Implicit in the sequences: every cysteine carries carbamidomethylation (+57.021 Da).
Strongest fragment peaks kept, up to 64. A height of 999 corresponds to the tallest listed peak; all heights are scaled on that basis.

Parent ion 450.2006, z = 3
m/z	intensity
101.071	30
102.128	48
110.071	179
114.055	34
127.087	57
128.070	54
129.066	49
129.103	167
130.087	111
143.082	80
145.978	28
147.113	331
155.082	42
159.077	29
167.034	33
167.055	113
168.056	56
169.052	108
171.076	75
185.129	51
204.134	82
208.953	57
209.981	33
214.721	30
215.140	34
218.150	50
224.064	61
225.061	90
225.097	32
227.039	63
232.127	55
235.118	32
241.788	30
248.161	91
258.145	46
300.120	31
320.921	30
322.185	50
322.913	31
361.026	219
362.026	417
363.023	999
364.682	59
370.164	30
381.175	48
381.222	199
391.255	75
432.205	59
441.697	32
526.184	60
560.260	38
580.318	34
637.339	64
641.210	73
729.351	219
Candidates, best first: {"HSDEGDAGAQPHK": "very high"}
Mods: none; Calculated mass: 1347.5804 Da; Precursor mass error: -0.3 ppm; Cleavages seen: 7 of 12; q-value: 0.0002; Species: Danio rerio; Precursor neutral mass: 1347.580 Da
Identified fragments:
101.071,Imm-Q
110.071,Imm-H
129.103,y1-H2O
130.087,y1-NH3
147.113,y1
225.097,b2
381.222,y3
432.205,y9-NH3²⁺
526.184,b5
580.318,y5
637.339,y6
641.210,b6

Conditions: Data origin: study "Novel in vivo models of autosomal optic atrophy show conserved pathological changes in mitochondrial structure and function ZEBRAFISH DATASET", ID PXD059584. Sample species: Danio rerio. Recorded for this sample: material: larval heads. Digestion: trypsin. These spectra were measured on Q Exactive. These are deconvoluted peaks, so an ion of higher charge, the precursor included, can appear at its 1+ m/z.